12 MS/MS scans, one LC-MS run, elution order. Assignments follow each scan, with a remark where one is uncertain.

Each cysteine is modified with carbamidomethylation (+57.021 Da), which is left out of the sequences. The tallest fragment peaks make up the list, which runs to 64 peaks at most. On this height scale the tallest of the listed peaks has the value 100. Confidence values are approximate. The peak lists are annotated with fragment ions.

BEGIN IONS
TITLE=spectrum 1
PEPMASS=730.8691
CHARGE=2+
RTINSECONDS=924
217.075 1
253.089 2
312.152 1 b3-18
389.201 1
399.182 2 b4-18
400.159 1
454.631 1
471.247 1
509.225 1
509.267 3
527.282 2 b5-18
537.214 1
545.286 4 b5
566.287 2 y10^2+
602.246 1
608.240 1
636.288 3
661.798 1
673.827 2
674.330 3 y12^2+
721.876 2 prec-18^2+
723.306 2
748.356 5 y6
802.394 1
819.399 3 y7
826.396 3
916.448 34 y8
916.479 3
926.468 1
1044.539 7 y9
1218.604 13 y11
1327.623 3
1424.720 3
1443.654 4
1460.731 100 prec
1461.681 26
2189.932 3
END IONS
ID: LESSKPAPSYEPR [confident]
Modified residues: none
Likely interfering peptide: DHFHVHQDGELK/2 at m/z 731.34, with 253.089 [b2], 400.159 [b3], 537.214 [b4], 636.288 [b5], 826.396 [y7]

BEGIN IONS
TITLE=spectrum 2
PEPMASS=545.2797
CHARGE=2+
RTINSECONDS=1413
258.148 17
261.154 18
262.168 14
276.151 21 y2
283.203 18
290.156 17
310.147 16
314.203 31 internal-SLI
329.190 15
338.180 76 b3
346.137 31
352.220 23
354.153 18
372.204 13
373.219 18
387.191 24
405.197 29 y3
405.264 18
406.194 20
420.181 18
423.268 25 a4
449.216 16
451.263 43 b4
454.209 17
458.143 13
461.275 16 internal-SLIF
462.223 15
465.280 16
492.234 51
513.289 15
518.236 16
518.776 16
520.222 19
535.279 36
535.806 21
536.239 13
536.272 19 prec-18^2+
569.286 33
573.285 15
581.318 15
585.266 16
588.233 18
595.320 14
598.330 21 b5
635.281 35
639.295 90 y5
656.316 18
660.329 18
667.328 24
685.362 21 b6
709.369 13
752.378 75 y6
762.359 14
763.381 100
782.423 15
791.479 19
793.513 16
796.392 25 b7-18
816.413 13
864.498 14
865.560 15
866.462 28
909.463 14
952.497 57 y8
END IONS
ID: HSLIFSEEK [confident]
Modified residues: none

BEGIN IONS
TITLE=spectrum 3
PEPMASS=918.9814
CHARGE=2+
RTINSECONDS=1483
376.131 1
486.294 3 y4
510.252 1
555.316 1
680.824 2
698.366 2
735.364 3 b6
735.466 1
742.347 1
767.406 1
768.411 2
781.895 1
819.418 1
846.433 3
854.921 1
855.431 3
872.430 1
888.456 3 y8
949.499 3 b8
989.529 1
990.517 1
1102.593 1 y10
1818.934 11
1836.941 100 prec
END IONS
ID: ISKDQYLTCGGKPLEK [possible]

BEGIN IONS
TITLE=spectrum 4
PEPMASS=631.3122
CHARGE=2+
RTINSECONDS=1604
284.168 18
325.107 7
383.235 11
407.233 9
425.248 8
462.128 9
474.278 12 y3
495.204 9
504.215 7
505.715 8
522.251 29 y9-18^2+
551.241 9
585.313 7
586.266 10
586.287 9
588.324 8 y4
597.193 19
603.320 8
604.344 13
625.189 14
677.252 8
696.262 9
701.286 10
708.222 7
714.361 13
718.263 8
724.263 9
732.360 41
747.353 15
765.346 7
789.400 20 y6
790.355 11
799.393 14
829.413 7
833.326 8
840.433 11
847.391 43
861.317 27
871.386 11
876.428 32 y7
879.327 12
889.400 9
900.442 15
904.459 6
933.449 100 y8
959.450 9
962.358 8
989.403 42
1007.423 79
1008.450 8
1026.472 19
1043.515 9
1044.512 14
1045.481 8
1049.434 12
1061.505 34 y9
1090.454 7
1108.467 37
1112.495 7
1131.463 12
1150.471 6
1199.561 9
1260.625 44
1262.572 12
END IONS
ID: VTQGSSNNWLR [confident]
Modified residues: none

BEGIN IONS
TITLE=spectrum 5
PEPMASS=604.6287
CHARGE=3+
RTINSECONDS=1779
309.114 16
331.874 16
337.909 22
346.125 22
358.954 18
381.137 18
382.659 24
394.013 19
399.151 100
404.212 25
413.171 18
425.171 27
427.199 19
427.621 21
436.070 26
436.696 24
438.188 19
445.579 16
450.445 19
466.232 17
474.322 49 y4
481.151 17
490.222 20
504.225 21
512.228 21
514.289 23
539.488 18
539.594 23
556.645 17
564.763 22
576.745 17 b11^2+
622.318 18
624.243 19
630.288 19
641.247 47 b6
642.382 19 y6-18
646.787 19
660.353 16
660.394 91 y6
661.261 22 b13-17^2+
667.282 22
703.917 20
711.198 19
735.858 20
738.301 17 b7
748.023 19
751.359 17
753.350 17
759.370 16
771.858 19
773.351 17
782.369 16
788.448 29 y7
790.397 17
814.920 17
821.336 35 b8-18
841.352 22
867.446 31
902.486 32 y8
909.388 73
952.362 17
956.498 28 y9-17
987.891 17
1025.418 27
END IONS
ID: DTGTHEPTANQGETILK [probable]
Modified residues: none

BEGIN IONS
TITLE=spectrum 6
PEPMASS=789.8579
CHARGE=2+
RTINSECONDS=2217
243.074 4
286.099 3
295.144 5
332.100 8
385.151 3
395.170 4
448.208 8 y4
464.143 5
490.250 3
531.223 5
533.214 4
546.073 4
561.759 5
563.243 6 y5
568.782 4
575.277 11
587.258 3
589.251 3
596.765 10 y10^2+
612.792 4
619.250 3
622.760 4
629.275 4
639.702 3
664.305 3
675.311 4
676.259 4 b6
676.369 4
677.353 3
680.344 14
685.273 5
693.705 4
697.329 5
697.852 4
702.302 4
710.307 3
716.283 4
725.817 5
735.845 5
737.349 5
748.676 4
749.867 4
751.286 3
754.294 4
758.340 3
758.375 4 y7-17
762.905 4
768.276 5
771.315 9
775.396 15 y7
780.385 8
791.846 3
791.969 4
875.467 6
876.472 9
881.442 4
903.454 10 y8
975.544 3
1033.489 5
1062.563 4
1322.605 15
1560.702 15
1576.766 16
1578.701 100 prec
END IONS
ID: TEGVCEQLVDSDAR [probable]
Modified residues: only the fixed ones

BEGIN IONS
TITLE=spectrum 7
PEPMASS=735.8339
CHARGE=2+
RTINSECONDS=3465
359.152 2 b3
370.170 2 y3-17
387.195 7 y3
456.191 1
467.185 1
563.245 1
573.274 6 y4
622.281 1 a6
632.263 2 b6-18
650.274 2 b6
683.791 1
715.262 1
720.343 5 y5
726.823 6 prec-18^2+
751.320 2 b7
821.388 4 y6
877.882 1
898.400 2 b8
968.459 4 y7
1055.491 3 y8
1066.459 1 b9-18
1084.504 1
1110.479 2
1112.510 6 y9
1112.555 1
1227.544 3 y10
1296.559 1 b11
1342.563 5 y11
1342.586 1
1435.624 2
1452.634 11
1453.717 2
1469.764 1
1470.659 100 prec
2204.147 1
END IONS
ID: KDDGSFTFWPDR [confident]
Modified residues: none

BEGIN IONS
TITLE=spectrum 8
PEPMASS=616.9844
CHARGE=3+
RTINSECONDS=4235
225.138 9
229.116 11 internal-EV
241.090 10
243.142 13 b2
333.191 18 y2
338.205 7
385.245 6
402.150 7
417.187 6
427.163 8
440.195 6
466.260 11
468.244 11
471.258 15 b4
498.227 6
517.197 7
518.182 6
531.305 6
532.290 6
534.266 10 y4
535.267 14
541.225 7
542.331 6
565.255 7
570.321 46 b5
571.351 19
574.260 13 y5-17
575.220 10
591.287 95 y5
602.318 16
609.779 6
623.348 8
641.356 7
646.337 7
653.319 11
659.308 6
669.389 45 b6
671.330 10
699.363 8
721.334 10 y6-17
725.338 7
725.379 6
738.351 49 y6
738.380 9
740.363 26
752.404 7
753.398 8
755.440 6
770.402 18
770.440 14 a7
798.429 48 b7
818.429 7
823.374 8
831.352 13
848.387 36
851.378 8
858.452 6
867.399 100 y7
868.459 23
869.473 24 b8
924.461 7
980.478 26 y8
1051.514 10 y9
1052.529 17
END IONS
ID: NKEVVVEALEFGNSWK [confident]
Modified residues: none

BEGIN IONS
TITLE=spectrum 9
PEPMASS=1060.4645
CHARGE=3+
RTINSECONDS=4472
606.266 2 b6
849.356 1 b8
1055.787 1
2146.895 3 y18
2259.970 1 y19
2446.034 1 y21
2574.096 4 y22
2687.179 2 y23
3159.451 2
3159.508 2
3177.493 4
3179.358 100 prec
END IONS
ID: CGAGFIQDALGNCIDINECVSQTSPCHR [possible]

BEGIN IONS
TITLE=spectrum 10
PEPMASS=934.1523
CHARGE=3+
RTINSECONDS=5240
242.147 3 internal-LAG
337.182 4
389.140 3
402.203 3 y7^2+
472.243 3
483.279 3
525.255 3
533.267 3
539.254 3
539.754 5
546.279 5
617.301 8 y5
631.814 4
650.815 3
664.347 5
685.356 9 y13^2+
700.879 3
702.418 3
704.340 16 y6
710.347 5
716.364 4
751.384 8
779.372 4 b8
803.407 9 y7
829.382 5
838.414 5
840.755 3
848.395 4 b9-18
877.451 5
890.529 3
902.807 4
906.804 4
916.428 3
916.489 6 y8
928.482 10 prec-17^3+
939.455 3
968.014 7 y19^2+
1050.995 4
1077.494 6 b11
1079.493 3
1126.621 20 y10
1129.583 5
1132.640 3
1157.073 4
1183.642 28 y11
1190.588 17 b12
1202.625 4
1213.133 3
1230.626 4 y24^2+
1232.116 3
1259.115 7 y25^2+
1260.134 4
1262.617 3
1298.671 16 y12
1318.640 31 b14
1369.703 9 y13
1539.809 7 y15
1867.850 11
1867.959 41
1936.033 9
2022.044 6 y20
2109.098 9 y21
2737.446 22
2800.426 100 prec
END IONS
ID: LGLGGM[Oxidation]FSSPNLAGIADGPLLVSSVM[Oxidation]HK [confident]
Modified residues: oxidation on M6 and oxidation on M26

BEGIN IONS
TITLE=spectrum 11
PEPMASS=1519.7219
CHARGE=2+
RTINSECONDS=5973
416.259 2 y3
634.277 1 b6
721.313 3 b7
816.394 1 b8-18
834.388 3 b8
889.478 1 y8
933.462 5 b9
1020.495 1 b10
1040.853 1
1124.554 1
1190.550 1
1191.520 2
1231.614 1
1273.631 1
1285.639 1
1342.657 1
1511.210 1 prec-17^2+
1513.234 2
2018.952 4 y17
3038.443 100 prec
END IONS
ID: ANAVDYSIVSPPTLDCWLM[Oxidation]SAESVLQR [probable]
Modified residues: oxidation on M19

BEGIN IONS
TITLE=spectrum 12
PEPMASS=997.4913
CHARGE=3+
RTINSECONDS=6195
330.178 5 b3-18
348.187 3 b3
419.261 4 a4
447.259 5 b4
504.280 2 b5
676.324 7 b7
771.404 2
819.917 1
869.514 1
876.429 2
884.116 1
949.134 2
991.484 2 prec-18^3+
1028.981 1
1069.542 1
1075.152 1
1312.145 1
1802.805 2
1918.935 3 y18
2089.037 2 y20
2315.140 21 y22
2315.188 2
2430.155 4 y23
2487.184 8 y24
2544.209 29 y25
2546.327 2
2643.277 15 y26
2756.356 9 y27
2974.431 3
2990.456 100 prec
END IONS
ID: FSIVGGDPEGLFTIETGSNNHEGIISTAK [probable]
Modified residues: none

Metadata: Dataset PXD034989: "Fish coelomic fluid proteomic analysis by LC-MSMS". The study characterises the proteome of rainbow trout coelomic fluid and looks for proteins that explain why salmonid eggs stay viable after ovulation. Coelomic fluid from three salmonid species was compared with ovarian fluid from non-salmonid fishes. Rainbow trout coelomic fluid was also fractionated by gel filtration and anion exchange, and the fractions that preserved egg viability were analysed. The peptides result from digestion with trypsin. Acquired on timsTOF Pro.